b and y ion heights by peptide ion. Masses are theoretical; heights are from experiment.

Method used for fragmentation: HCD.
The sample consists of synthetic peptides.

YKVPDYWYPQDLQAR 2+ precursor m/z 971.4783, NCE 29
175.119 (rel. int. 3) <y1+>, 246.156 (rel. int. 3) <y2+>
292.166 (rel. int. 72) <b2+>, 374.215 (rel. int. 9) <y3+>
391.234 (rel. int. 100) <b3+>, 487.299 (rel. int. 19) <y4+>
488.287 (rel. int. 3) <b4+>, 602.326 (rel. int. 3) <y5+>
603.314 (rel. int. 7) <b5+>, 670.325 (rel. int. 1) <y10++>
730.384 (rel. int. 3) <y6+>, 766.377 (rel. int. 8) <b6+>
776.365 (rel. int. 35) <y12++>, 825.899 (rel. int. 25) <y13++>
827.437 (rel. int. 85) <y7+>, 889.947 (rel. int. 4) <y14++>
952.456 (rel. int. 9) <b7+>, 990.500 (rel. int. 42) <y8+>
1115.520 (rel. int. 13) <b8+>, 1176.580 (rel. int. 27) <y9+>
1339.643 (rel. int. 18) <y10+>, 1340.631 (rel. int. 8) <b10+>
1454.670 (rel. int. 3) <y11+>, 1455.658 (rel. int. 4) <b11+>
1551.723 (rel. int. 88) <y12+>, 1650.791 (rel. int. 5) <y13+>

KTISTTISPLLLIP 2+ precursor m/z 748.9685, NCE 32
116.071 (rel. int. 60) <y1+>, 229.155 (rel. int. 33) <y2+>
230.150 (rel. int. 2) <b2+>, 343.234 (rel. int. 2) <b3+>
416.742 (rel. int. 3) <b8++>, 455.323 (rel. int. 3) <y4+>
465.269 (rel. int. 21) <b9++>, 521.811 (rel. int. 25) <b10++>
531.314 (rel. int. 16) <b5+>, 578.353 (rel. int. 37) <b11++>
632.361 (rel. int. 2) <b6+>, 634.895 (rel. int. 13) <b12++>
745.445 (rel. int. 18) <b7+>, 832.477 (rel. int. 18) <b8+>
929.530 (rel. int. 6) <b9+>, 1042.614 (rel. int. 78) <b10+>
1155.698 (rel. int. 100) <b11+>, 1268.782 (rel. int. 69) <b12+>
1381.866 (rel. int. 8) <b13+>

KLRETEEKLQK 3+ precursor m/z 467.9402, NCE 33
147.113 (rel. int. 40) <y1+>, 264.169 (rel. int. 4) <b4++>
275.171 (rel. int. 17) <y2+>, 314.692 (rel. int. 5) <b5++>
323.200 (rel. int. 4) <y5++>, 379.214 (rel. int. 7) <b6++>
388.255 (rel. int. 25) <y3+>, 398.287 (rel. int. 3) <b3+>
438.245 (rel. int. 3) <y7++>, 443.735 (rel. int. 15) <b7++>
507.783 (rel. int. 22) <b8++>, 516.350 (rel. int. 12) <y4+>
527.330 (rel. int. 5) <b4+>, 564.325 (rel. int. 31) <b9++>
580.817 (rel. int. 16) <y9++>, 628.354 (rel. int. 35) <b10++>
637.359 (rel. int. 100) <y10++>, 645.393 (rel. int. 14) <y5+>
757.420 (rel. int. 17) <b6+>, 774.436 (rel. int. 6) <y6+>
886.463 (rel. int. 44) <b7+>, 1014.558 (rel. int. 10) <b8+>

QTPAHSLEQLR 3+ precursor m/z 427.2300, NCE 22
175.119 (rel. int. 2) <y1+>, 208.634 (rel. int. 1) <y3++>
230.114 (rel. int. 7) <b2+>, 268.135 (rel. int. 1) <b5++>
288.203 (rel. int. 3) <y2+>, 311.651 (rel. int. 1) <b6++>
329.698 (rel. int. 1) <y5++>, 373.214 (rel. int. 2) <y6++>
416.262 (rel. int. 12) <y3+>, 441.743 (rel. int. 17) <y7++>
477.262 (rel. int. 8) <y8++>, 525.788 (rel. int. 100) <y9++>
545.304 (rel. int. 18) <y4+>, 576.312 (rel. int. 9) <y10++>
658.388 (rel. int. 6) <y5+>, 745.420 (rel. int. 13) <y6+>
882.479 (rel. int. 1) <y7+>

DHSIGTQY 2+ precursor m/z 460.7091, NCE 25
182.081 (rel. int. 100) <y1+>, 253.093 (rel. int. 16) <b2+>
306.143 (rel. int. 7) <b6++>, 310.140 (rel. int. 8) <y2+>
340.125 (rel. int. 14) <b3+>, 370.172 (rel. int. 4) <b7++>
411.187 (rel. int. 1) <y3+>, 453.209 (rel. int. 20) <b4+>
510.231 (rel. int. 33) <b5+>, 611.278 (rel. int. 38) <b6+>
739.337 (rel. int. 61) <b7+>